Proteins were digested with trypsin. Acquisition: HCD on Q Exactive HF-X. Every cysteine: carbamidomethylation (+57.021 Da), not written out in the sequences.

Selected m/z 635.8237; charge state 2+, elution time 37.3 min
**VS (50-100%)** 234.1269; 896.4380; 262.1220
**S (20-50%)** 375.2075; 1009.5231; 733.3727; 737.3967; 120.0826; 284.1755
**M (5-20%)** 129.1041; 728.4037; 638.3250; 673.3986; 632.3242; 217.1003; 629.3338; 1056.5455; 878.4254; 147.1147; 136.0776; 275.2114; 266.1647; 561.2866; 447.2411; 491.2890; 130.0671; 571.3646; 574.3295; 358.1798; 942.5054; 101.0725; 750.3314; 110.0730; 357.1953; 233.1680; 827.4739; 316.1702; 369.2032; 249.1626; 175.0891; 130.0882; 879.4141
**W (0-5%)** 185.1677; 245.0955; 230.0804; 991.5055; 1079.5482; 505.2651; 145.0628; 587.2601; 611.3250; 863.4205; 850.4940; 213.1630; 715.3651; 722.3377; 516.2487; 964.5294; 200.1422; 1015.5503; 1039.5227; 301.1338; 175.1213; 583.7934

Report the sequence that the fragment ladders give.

The precursor appears at m/z 635.8237 with charge 2+; its neutral mass is 1269.633 Da.

In the y series, reading runs from the C-terminus and begins at water plus a proton (19.018):
y1 147.1147: +128.0969 = K
y2 284.1755: +137.0608 = H
y3 447.2411: +163.0656 = Y
y4 561.2866: +114.0455 = N
y5 632.3242: +71.0376 = A
y6 733.3727: +101.0485 = T
y7 896.4380: +163.0653 = Y
y8 1009.5231: +113.0851 = L/I
MH+ exceeds the last y ion by 261.12, corresponding to a mass that would fit F + N

b-ion series, N-terminus onward, starting at 1.007 (a proton):
b2 262.1220: +261.1147 = a mass that would fit F + N
b3 375.2075: +113.0855 = L/I

What the steps support is <261.1147>LYTANYHK; they leave the rest open. Read L as L or I.

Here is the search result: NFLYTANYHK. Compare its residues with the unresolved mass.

Gap 261.1147 -> NF (261.111)
Whole peptide: calculated 1269.614 Da, measured 1269.633.

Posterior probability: 99%
Fragment matches:
234.13,a2
896.44,y7
262.12,b2
375.21,b3
1009.52,y8
733.37,y6
120.08,immonium F
284.18,y2
129.10,y1-H2O
632.32,y5
878.43,y7-H2O
147.11,y1
136.08,immonium Y
266.16,y2-H2O
561.29,y4
447.24,y3
358.18,b3-NH3
110.07,immonium H
357.20,b3-H2O
130.09,y1-NH3
879.41,y7-NH3
245.10,b2-NH3
991.51,y8-H2O
505.27,y8 2+
715.37,y6-H2O
301.13,int YH
Probable co-eluting peptide: GSQDKIVVDNIVM[Oxidation]SEKK (3+), giving b2 145.06, y2 275.21, y4 491.29, b5 516.25, b6 629.33, y5 638.33, b7 728.40, y6 737.40, b8 827.47, b9 942.51, y8 964.53, b10 1056.55, y9 1079.55